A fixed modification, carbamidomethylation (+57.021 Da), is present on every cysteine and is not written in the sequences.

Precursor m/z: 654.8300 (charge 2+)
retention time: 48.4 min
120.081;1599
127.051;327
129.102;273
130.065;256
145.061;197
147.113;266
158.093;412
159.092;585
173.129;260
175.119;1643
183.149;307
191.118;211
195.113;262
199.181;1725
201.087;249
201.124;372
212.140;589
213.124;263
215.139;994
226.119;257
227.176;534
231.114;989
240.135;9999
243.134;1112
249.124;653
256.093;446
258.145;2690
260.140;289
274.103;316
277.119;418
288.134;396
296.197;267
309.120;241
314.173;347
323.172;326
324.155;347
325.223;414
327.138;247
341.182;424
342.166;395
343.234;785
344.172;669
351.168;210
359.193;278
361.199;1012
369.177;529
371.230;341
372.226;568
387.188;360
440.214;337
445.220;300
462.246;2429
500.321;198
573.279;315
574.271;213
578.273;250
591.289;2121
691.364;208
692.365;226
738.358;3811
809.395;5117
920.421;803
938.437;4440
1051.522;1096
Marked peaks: [(240.135, "b3-H2O"), (809.395, "y6"), (938.437, "y7"), (738.358, "y5"), (258.145, "b3"), (462.246, "y3"), (591.289, "y4"), (199.181, "internal LI-CO"), (175.119, "y1"), (120.081, "immonium F"), (243.134, "internal IE"), (1051.522, "y8"), (361.199, "y2"), (215.139, "internal IE-CO"), (920.421, "y7-H2O"), (343.234, "a4"), (344.172, "y2-NH3"), (249.124, "internal FE-CO"), (159.092, "immonium W"), (227.176, "internal LI"), (277.119, "internal FE"), (158.093, "y1-NH3"), (288.134, "internal TW"), (201.124, "internal SL"), (314.173, "internal IEA"), (371.230, "b4"), (127.051, "b2-H2O"), (573.279, "y4-H2O"), (445.220, "y3-NH3"), (260.140, "internal TW-CO"), (173.129, "internal SL-CO"), (201.087, "internal EA"), (145.061, "b2")]
Leading candidate: GSLIEAFETWR (confidence 0.90)
Mods: none; Molecular formula: C60H89N15O18; Monoisotopic mass: 1307.6510 Da; Mass error: -4.2 ppm; Share of listed intensity explained: 82%; Bond coverage: 9 of 10; From protein: Dihydropyrimidinase (DPYS, Q14117); Species: Homo sapiens; Measured neutral mass: 1307.645 Da; Stretches of unproven order: G1-S2

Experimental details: Sample source (organism): Homo sapiens. The fragments were produced by HCD.